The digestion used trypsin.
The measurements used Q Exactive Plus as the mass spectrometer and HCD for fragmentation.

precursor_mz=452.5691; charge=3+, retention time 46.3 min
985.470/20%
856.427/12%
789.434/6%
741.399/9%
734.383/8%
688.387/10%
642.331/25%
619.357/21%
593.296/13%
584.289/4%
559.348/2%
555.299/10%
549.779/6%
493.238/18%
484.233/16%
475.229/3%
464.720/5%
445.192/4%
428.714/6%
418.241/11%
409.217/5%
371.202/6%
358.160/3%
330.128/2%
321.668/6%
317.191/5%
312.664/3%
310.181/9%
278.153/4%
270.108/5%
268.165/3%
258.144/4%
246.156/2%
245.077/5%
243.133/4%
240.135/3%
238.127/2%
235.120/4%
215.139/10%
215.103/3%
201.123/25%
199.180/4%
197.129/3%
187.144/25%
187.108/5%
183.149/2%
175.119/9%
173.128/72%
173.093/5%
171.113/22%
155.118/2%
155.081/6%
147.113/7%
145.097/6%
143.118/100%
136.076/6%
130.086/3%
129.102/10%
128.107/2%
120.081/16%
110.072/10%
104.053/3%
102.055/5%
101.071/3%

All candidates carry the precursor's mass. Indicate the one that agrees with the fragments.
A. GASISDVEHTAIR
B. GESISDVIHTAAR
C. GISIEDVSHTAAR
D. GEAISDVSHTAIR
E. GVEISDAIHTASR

GISIEDVSHTAAR (C). b and y ions matched in the spectrum: 1 for A, 6 for B, 18 for C, 1 for D and 1 for E.

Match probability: 0.99
Peak assignments:
y1 175.119
y2 246.156
y3 317.191
y4 418.241
y5 555.299
y5^2 278.153
y6 642.331
y6^2 321.668
y7 741.399
y7^2 371.202
y8 856.427
y8^2 428.714
y9 985.470
y9^2 493.238
y10^2 549.779
y11^2 593.296
b2 171.113
b3 258.144
y6-H2O^2 312.664
y9-H2O^2 484.233
y11-H2O^2 584.289
b3-H2O 240.135
a2 143.118
internal TA-CO 145.097
internal TA-H2O 155.081
internal TA 173.093
internal IS-CO 173.128
internal VS 187.108
internal IS 201.123
internal DV 215.103
internal IE-CO 215.139
internal IE 243.133
internal ED 245.077
internal IED 358.160
internal SIED 445.192
imm E 102.055
imm H 110.072